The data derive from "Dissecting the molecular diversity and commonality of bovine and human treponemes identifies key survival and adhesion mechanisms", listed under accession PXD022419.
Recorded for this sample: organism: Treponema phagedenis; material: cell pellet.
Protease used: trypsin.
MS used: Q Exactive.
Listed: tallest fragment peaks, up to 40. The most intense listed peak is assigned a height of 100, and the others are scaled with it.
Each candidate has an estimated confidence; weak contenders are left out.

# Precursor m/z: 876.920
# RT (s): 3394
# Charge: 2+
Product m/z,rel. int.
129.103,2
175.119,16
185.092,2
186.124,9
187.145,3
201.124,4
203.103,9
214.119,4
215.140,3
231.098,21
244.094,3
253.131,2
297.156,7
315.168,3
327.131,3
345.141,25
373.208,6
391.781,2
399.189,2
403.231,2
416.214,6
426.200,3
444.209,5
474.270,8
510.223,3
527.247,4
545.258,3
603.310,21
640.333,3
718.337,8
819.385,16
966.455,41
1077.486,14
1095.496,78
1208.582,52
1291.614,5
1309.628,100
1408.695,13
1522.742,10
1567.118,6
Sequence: TENVTIEFTDEAIDR (prob. 99%)
Elemental formula: C74H117N19O30; Calculated monoisotopic mass: 1751.8214 Da; Cleavages seen: 12 of 14; Observed mass: 1751.825 Da; Stretches of unproven order: T1-E2, I13-D14
Fragment ions:
175.119 → y1
403.231 → y3
474.270 → y4
603.310 → y5
718.337 → y6
819.385 → y7
966.455 → y8
1095.496 → y9
1208.582 → y10
1309.628 → y11
1408.695 → y12
1522.742 → y13
231.098 → b2
345.141 → b3
444.209 → b4
545.258 → b5
1077.486 → y9-H2O
1291.614 → y11-H2O
327.131 → b3-H2O
426.200 → b4-H2O
527.247 → b5-H2O
640.333 → b6-H2O
203.103 → a2
416.214 → a4
186.124 → int NV-CO
187.145 → int TI-CO
201.124 → int VT
214.119 → int NV
215.140 → int TI
244.094 → int EN
297.156 → int NVT-H2O
315.168 → int NVT